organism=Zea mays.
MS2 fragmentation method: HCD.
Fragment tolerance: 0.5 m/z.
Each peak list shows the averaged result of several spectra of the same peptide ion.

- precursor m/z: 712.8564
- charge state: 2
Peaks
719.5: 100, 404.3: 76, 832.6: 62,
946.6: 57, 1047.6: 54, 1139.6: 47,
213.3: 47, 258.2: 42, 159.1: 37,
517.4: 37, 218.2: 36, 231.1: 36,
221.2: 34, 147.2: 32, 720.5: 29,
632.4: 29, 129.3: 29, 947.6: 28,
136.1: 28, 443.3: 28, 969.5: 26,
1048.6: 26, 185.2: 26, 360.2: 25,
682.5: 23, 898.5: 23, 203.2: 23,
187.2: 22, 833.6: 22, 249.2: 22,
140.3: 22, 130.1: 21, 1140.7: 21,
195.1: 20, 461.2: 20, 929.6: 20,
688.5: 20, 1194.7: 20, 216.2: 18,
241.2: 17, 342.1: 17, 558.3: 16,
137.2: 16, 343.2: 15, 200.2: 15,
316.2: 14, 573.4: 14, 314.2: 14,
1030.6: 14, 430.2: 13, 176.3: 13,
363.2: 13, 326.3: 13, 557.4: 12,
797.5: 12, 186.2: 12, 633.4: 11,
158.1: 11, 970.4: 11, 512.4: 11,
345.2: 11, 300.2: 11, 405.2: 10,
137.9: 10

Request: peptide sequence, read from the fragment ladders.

Precursor m/z = 712.8564, charge = 2+, neutral mass = 1423.698 Da.

y ladder from the C-terminus, baseline water + proton = 19.018:
y1 147.2: +128.2 = K/Q
y2 218.2: +71.0 = A
y3 404.3: +186.1 = W
y4 517.4: +113.1 = L/I
y5 632.4: +115.0 = D
y6 719.5: +87.1 = S
y7 832.6: +113.1 = L/I
y8 946.6: +114.0 = N
y9 1047.6: +101.0 = T
y10 1194.7: +147.1 = F
Gap from the last y ion to MH+: 230.0 = a gap that could be D + D, or E + T, or M + V

These steps get as far as [230.0 Da]FTNLSDLWA(K/Q), leaving the gaps open. I and L are not distinguished.

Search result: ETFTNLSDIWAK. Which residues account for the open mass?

230.0 Da is ET, whose residues add up to 230.090.
The peptide's calculated mass is 1423.698 Da.

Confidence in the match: near certain
Annotation:
719.5: y6
404.3: y3
832.6: y7
946.6: y8
1047.6: y9
159.1: imm(W)
517.4: y4
218.2: y2
231.1: b2
147.2: y1
720.5: y6 iso1
632.4: y5
947.6: y8 iso1
1048.6: y9 iso1
360.2: b3-18
203.2: a2
833.6: y7 iso1
461.2: b4-18
688.5: b6-18
1194.7: y10
200.2: y2-18
1030.6: y9-17
633.4: y5 iso1
405.2: y3 iso1